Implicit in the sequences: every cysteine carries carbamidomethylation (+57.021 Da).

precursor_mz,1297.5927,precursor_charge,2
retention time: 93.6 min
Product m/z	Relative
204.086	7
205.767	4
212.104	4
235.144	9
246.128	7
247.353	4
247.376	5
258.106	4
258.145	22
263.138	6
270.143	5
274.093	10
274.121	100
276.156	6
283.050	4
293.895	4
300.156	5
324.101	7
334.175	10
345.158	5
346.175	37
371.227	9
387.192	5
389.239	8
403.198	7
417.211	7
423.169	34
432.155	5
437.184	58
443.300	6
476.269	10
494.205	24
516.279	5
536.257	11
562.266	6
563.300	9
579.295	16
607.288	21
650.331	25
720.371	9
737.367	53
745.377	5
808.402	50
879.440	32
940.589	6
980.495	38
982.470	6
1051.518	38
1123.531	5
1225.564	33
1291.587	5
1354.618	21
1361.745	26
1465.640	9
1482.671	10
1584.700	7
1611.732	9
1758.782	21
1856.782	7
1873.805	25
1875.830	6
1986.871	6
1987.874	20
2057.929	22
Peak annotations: 235.144 -> int(YV-CO); 246.128 -> a2; 258.106 -> int(EQ); 258.145 -> y2-H2O; 263.138 -> int(YV); 274.121 -> b2; 276.156 -> y2; 300.156 -> int(ALD); 324.101 -> int(CY); 334.175 -> int(YVA); 371.227 -> y3-H2O; 389.239 -> y3; 423.169 -> int(CYV); 437.184 -> b3; 476.269 -> y4; 494.205 -> int(CYVA); 536.257 -> b4; 563.300 -> y5; 579.295 -> a5; 607.288 -> b5; 650.331 -> y6; 720.371 -> b6; 737.367 -> y7; 808.402 -> y8; 982.470 -> b8
Top candidate: LCYVALDFEQEM[Oxidation]ATVASSSSLEK (90%)
PTMs: oxidation on M12; Molecular formula: C111H176N26O41S2; Calculated mass: 2593.1928 Da; Precursor error: -8.4 ppm; Matched intensity: 52%; Bonds covered: 13 of 22; From protein: POTE ankyrin domain family member F (POTEF, A5A3E0); Position in protein: 916-938; Residues the ladder does not order: L1-C2, D7-F8, E9-V15, E22-K23

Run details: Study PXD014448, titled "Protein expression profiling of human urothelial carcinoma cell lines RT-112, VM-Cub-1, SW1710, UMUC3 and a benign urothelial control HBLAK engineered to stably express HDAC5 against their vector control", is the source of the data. The specimen is from Homo sapiens. The study examines how stable lentiviral overexpression of HDAC5 changes the proteome of four urothelial carcinoma cell lines (RT112, VM-Cub-1, SW1710, UM-UC-3), each compared with its vector-only control. A benign immortalized urothelial cell line (HBLAK) with vector only was included as a non-cancerous reference. Sample conditions: strain: UM-UC-3; material: cultured cells; genotype: HDAC5 overexpression (lentiviral); health: urothelial carcinoma; medium: DMEM GlutaMAX with 10% fetal calf serum. The digest was prepared with trypsin. Spectra were acquired by HCD fragmentation; the instrument was Q Exactive.